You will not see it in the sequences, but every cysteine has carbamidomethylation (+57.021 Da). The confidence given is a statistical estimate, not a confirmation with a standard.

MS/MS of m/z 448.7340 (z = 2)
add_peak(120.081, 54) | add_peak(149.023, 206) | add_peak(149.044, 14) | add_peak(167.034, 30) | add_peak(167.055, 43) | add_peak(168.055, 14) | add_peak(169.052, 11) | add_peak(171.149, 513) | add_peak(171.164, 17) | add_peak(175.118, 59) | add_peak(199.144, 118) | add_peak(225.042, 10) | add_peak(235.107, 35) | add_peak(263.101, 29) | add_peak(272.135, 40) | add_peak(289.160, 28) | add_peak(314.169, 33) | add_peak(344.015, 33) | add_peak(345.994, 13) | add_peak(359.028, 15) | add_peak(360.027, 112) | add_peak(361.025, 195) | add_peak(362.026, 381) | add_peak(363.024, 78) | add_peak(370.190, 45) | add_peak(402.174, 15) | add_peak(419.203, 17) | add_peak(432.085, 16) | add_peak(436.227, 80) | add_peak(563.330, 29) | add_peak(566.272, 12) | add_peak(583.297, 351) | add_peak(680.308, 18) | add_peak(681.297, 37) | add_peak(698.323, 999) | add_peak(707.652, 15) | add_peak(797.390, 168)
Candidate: VVDFFNR 99%
PTMs: none; Chemical formula: C42H61N11O11; Precursor error: -2.0 ppm; Explained intensity: 67%; Measured neutral mass: 895.453 Da; Order not shown by the fragments: none
Annotation: 120.08: imm. F; 171.15: a2; 175.12: y1; 199.14: b2; 235.11: int DF-CO; 263.10: int DF; 272.14: y2-NH3; 289.16: y2; 314.17: b3; 419.20: y3-NH3; 436.23: y3; 566.27: y4-NH3; 583.30: y4; 680.31: y5-H2O; 681.30: y5-NH3; 698.32: y5; 797.39: y6

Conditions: The origin of the sample is Homo sapiens. The technique used to fragment the peptides was HCD.